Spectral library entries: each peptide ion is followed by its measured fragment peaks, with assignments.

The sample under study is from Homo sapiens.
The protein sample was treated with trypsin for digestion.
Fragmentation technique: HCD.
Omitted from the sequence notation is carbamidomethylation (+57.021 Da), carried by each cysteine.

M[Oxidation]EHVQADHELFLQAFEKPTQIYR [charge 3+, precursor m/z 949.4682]
777.425, int 100.0 = y6
1181.615, int 45.4 = y9
677.293, int 41.4 = b11^2+
905.517, int 36.8 = y7
1252.653, int 36.0 = y10
928.471, int 35.0
604.262, int 31.3 = b10^2+ M+1
1034.559, int 30.5 = y8
833.888, int 28.0
603.763, int 27.2 = b10^2+
547.722, int 27.1 = b9^2+ M+1
547.221, int 26.8 = b9^2+
1217.621, int 26.4
922.456, int 26.4
1168.102, int 24.1
1380.718, int 24.0 = y11
1167.584, int 23.6 = y19^2+
733.837, int 14.7 = b12^2+
1159.588, int 13.9
1364.697, int 12.4
833.373, int 11.9 = b14^2+
350.144, int 11.8 = b3-CH4SO
2309.732, int 11.7
742.854, int 11.7
857.778, int 11.6
414.144, int 11.5 = b3
1640.883, int 11.3 = y13
1990.768, int 10.7
742.355, int 10.7
1011.027, int 10.5
928.129, int 10.3 = p-CH4SO^3+
943.803, int 9.3 = p-NH3^3+
663.794, int 8.9
798.859, int 8.6
1035.996, int 8.6
797.862, int 8.4 = b13^2+
1069.559, int 7.6
558.330, int 7.4
453.263, int 7.3 = y7^2+
485.212, int 7.1
443.037, int 6.9
288.028, int 6.7
486.871, int 6.2
482.820, int 6.1
234.123, int 5.5
Probability correct: 99%

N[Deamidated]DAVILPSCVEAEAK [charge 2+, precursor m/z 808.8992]
990.459, int 100.0 = y9
302.098, int 59.2 = b3
401.167, int 58.7 = b4
1103.543, int 41.0 = y10
514.252, int 35.4 = b5
1216.627, int 34.6 = y11
231.062, int 24.4 = b2
210.026, int 17.4
373.172, int 14.5 = a4
486.257, int 12.5 = a5
355.161, int 9.1
627.336, int 8.1 = b6
129.066, int 7.5
240.098, int 7.4
129.103, int 7.3 = y1-H2O
120.081, int 7.2
178.054, int 6.8
344.146, int 6.7
773.316, int 6.3
171.113, int 6.0 = internal AV
469.230, int 5.8
418.230, int 5.7 = y4
284.197, int 5.5 = internal AVI
599.341, int 5.5 = a6
844.351, int 5.4
110.072, int 5.4
101.072, int 5.3
573.235, int 5.2 = internal PSCVE
102.056, int 5.2 = E immonium
644.272, int 5.1 = internal PSCVEA
175.119, int 4.9
383.156, int 4.8 = b4-H2O
134.994, int 4.6
444.191, int 4.5 = internal PSCV
893.407, int 4.5 = y8
496.240, int 4.3 = b5-H2O
1102.595, int 4.3
136.076, int 3.7
213.160, int 3.7 = internal VI
185.056, int 3.6
547.274, int 3.6 = y5
130.087, int 3.5 = y1-NH3
468.246, int 3.4
218.150, int 3.3 = y2
143.118, int 3.3 = internal AV-CO
244.166, int 3.3
455.190, int 3.1
415.183, int 3.1
400.183, int 3.0
582.315, int 3.0
212.104, int 3.0
147.113, int 2.9 = y1
341.219, int 2.9
176.020, int 2.9
257.125, int 2.9
341.147, int 2.9
972.448, int 2.8 = y9-H2O
886.399, int 2.8
257.077, int 2.8
128.082, int 2.7
141.103, int 2.7
160.043, int 2.5
829.409, int 2.5
185.165, int 2.4 = internal VI-CO
Probability correct: 99%